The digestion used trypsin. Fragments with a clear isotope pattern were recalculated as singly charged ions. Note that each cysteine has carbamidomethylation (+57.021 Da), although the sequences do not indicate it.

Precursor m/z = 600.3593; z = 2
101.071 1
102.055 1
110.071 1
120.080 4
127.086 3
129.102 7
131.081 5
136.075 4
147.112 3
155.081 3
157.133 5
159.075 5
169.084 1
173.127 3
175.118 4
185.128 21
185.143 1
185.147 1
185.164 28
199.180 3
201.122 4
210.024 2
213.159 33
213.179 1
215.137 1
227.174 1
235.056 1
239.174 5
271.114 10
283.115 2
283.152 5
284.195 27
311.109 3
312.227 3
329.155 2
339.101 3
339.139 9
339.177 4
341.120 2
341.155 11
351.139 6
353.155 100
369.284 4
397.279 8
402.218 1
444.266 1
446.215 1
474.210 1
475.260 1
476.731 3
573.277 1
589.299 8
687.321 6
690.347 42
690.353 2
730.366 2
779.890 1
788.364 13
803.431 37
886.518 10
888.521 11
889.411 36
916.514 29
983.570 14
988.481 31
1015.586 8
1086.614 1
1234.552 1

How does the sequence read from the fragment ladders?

A neutral mass of 1198.704 Da follows from the precursor at m/z 600.3593 with charge 2+.

The y-ion series, read from the C-terminus, with a start of 19.018 (water plus a proton):
y1 175.118: +156.100 = R
y ion 475.260: +300.142 = tentatively H + Y, or N + W, order unknown
y ion 589.299: +114.039 = N
y ion 690.353: +101.054 = T
y ion 803.431: +113.078 = L/I
y ion 916.514: +113.083 = L/I
y ion 1015.586: +99.072 = V
y ion 1086.614: +71.028 = A
Mass difference, last y ion to MH+: 113.10 = L/I

Reading from the N-terminal end, the b series starts at a proton (1.007):
b2 185.128: +184.121 = tentatively A + L/I, order unknown
b3 284.195: +99.067 = V
b4 397.279: +113.084 = L/I

The steps fix LAVLLTN[300.142 Da]R, where a mass stands for residues that they leave open. L = Leu or Ile.

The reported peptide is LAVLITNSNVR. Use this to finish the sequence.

SNV weighs 300.143, for the gap of 300.142.
Its calculated mass is 1198.703 Da, and the precursor gives 1198.704.

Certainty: secure, 99%
What each peak is:
157.133 a2
175.118 y1
185.128 b2
284.195 b3
369.284 a4
397.279 b4
402.218 y7 2+
475.260 y4
589.299 y5
690.353 y6
803.431 y7
916.514 y8
1015.586 y9
1086.614 y10